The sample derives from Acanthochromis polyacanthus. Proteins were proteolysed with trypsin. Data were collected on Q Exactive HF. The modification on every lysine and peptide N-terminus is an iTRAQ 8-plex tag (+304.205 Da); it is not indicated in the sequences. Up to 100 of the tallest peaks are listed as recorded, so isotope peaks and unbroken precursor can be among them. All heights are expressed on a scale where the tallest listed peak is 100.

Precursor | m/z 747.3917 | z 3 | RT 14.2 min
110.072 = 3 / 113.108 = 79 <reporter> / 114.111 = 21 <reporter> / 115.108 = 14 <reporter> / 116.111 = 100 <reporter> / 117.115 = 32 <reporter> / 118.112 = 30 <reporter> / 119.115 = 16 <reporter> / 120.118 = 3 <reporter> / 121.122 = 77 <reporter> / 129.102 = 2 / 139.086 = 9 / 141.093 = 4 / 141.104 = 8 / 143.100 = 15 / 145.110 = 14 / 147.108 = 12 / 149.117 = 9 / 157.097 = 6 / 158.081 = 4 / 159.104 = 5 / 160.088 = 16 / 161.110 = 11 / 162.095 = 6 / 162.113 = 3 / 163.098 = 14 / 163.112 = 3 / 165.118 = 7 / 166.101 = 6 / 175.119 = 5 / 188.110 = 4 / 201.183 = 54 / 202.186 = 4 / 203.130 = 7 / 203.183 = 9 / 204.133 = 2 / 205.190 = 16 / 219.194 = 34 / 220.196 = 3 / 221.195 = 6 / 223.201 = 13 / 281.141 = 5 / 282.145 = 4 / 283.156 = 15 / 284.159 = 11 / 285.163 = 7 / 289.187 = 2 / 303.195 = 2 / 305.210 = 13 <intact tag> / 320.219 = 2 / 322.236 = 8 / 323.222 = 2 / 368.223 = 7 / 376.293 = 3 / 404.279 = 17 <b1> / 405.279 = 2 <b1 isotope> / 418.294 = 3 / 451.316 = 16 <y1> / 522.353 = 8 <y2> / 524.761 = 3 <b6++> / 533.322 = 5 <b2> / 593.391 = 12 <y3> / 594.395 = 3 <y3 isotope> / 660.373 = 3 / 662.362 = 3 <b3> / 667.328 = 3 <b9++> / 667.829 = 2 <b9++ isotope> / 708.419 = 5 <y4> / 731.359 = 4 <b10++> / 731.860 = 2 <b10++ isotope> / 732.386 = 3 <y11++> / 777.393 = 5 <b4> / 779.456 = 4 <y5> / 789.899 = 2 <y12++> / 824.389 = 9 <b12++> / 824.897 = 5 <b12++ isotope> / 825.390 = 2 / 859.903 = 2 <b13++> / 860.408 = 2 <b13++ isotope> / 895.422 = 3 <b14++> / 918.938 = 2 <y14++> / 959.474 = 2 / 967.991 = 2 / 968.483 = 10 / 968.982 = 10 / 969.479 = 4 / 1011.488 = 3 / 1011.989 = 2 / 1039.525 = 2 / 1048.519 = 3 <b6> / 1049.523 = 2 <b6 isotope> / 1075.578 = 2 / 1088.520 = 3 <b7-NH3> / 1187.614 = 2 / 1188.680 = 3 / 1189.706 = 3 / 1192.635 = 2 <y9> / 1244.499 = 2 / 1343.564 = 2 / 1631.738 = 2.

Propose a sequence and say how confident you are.
VEEDRDGVEQADAAK
Confidence: 0.99

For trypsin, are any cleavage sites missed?
1; cleavage was missed after R5.